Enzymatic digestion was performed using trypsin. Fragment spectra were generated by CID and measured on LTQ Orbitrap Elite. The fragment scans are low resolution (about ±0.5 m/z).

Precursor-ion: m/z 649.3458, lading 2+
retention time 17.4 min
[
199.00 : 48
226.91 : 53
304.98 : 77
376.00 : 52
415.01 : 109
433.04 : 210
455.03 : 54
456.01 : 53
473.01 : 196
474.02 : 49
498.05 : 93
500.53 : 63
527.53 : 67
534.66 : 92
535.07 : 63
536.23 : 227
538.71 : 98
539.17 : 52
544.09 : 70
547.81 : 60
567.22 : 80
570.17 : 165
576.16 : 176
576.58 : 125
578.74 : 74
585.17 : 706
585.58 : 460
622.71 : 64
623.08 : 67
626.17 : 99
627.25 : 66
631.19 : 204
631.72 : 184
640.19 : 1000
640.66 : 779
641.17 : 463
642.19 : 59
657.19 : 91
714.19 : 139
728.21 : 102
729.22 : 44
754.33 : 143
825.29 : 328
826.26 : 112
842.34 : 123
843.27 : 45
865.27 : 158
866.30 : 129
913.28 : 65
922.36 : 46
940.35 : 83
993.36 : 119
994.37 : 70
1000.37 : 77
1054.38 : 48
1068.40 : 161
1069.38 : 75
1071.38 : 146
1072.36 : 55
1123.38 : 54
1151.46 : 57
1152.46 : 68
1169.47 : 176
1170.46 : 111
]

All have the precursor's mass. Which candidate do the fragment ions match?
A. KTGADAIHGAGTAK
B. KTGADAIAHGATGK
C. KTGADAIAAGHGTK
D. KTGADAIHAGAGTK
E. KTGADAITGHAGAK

B - KTGADAIAHGATGK.

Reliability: 0.99
Peak identities: 304.98 y3, 376.00 y4, 415.01 y5-H2O, 433.04 y5, 455.03 b5-H2O, 473.01 b5, 474.02 b5 isotope, 534.66 y12 2+, 544.09 b6, 570.17 y6, 576.16 b13 2+ or y13-H2O 2+, 585.17 y13 2+, 623.08 y7-H2O, 640.19 p-H2O 2+, 641.17 y7, 642.19 y7 isotope, 657.19 b7, 728.21 b8, 729.22 b8 isotope, 754.33 y8, 825.29 y9, 826.26 y9 isotope, 865.27 b9, 940.35 y10, 993.36 b11, 1068.40 y12, 1069.38 y12 isotope, 1152.46 y13-NH3, 1169.47 y13, 1170.46 y13 isotope